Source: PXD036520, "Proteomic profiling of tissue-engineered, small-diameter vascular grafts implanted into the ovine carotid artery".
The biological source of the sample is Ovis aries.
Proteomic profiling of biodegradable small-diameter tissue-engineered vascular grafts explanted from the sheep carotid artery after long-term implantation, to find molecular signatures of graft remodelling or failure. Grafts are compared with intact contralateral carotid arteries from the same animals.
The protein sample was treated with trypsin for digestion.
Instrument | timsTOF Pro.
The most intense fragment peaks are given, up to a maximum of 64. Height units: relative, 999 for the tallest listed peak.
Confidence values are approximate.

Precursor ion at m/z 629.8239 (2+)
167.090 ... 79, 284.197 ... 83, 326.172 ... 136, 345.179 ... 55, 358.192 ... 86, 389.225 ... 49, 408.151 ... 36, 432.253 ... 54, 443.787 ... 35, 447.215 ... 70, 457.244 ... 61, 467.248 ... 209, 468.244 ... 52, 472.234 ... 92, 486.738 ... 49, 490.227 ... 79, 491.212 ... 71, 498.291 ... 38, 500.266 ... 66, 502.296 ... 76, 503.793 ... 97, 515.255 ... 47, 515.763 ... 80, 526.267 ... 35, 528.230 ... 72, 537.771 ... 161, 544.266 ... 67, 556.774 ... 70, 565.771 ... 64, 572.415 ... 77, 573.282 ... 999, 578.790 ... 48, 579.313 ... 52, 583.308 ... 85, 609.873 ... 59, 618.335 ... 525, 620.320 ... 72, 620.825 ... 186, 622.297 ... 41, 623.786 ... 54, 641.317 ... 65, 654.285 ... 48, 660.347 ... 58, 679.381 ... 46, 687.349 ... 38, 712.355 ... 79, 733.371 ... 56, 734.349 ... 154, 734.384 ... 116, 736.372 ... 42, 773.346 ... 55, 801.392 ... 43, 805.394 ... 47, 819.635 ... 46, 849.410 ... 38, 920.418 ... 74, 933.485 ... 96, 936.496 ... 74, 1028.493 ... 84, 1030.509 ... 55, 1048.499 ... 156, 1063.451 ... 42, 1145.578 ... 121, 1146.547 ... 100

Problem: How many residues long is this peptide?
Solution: Residue count: 10.

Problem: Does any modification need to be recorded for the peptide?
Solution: No modifications to list.

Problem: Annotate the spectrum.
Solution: 432.253 [y3 +REK] | 618.335 [y4 +W] | 733.371 [y5 +D] | 933.485 [y7 +SL] | 467.248 [y7^2] | 1048.499 [y8 +D] | 1145.578 [y9 +P] | 573.282 [y9^2] | 326.172 [b3 +LPD] | 641.317 [b6 +SLD] | 556.774 [b9^2 +WRE] | 1030.509 [y8-H2O] | 620.825 [prec-H2O^2] | 472.234 [internal WRE] | 528.230 [internal PDSLD]

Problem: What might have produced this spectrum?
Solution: {"LPDSLDWREK": 0.99}